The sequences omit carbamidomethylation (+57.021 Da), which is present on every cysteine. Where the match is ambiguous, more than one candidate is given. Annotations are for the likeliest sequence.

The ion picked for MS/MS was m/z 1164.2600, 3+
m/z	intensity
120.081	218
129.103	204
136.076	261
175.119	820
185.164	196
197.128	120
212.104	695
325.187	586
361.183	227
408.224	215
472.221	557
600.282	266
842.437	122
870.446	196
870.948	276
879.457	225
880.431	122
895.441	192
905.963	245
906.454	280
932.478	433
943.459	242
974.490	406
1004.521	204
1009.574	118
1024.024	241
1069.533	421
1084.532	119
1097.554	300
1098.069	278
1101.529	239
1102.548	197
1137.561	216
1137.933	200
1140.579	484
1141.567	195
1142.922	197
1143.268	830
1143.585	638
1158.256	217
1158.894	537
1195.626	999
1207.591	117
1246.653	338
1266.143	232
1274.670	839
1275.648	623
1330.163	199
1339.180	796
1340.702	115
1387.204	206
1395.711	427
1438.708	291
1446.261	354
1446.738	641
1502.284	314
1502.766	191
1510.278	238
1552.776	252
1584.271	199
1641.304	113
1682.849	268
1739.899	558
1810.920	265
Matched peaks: 1195.626 is y23++, 1274.670 is y25++, 175.119 is y1, 1339.180 is y26++, 212.104 is b2, 325.187 is b3, 1739.899 is y17, 472.221 is b4, 1140.579 is y11, 932.478 is y9, 1395.711 is y27++, 1069.533 is y10, 974.490 is y19++, 1446.261 is y28++, 1097.554 is y21++, 870.948 is y17++ M+1, 1682.849 is y16, 600.282 is b5, 1810.920 is y18, 905.963 is y18++, 943.459 is b8, 1024.024 is y20++, 1101.529 is b10, 1510.278 is y29++, 1266.143 is y25-NH3++, 361.183 is y3, 879.457 is b8-CH4SO, 120.081 is imm F, 1158.256 is precursor-H2O+++, 408.224 is b4-CH4SO, 1387.204 is y27-NH3++, 1330.163 is y26-H2O++, 1142.922 is precursor-CH4SO+++, 870.446 is y17++, 197.128 is int(PV)
Call: PNLM[Oxidation]QTLEGTPVFVHAGPFANIAHGNSSIIADR
How sure: high, 99%
PTMs: oxidation on M4
Chemical formula: C154H240N44O47S
Calculated monoisotopic mass: 3489.7463 Da
Precursor error: +3.4 ppm
Matched intensity: 62%
Organism: Homo sapiens

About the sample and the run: Taxon: Homo sapiens. Sample details: run type: fraction series; strain: HEK293; material: cells; dose: 250 µg peptide; fraction: 05. Proteins were subjected to digestion with trypsin. Fragmentation by HCD.